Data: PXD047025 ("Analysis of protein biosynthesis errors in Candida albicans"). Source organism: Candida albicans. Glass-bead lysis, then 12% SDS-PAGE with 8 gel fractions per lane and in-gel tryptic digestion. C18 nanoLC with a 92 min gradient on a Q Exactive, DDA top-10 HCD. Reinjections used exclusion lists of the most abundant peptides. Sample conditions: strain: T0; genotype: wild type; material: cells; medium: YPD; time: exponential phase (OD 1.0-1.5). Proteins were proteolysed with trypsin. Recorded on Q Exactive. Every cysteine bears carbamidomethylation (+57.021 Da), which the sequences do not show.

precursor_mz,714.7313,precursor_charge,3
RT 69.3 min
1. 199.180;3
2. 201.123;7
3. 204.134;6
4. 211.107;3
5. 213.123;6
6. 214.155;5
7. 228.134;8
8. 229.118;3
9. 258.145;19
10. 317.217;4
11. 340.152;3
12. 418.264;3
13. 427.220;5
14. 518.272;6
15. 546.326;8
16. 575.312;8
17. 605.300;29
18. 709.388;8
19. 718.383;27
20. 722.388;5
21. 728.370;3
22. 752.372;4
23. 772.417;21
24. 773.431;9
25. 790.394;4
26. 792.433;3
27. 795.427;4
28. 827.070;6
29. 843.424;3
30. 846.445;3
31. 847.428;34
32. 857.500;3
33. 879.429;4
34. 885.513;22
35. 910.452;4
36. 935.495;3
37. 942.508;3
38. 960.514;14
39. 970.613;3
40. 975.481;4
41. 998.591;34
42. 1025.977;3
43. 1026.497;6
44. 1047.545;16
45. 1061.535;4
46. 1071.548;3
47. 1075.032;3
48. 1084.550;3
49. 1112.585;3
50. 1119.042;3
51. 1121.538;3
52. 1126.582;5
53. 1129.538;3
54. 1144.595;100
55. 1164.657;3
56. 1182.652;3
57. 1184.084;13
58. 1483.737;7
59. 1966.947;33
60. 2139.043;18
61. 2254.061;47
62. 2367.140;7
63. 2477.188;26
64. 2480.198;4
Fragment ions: y4 = 518.272 | y5 +S = 605.300 | y6 +L = 718.383 | y7 +E = 847.428 | y8 +L = 960.514 | y9 +S = 1047.545 | y10 +P = 1144.595 | b7 = 772.417 | b8 +I = 885.513 | b9 +L = 998.591 | y8-H2O = 942.508 | y10-H2O = 1126.582 | b11-H2O = 1164.657 | int. IS = 201.123 | int. DI = 229.118 | int. PSLE = 427.220
Likeliest peptide: KISSIQDILPSLELSNQTR
Confidence: 0.99
Mods: none
Monoisotopic mass: 2141.1692 Da
Mass error: +1.3 ppm
Matched intensity: 49%
Backbone bonds with an ion: 9 of 18
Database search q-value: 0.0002
Protein match: Heat shock protein 60, mitochondrial (HSP60, O74261)
Species: Candida albicans
Observed mass: 2141.172 Da
Stretches of unproven order: K1-D7, N16-R19
Probably mixed in: SAVVQIDATPFRQWYENHYGATLGK (4+, m/z 713.61): y2 = 204.134 | b3 = 258.145 | y3 = 317.217 | y4 = 418.264 | y6 = 546.326 | y7 = 709.388 | y8 = 846.445 | y16 = 1966.947 | y18 = 2139.043 | y19 = 2254.061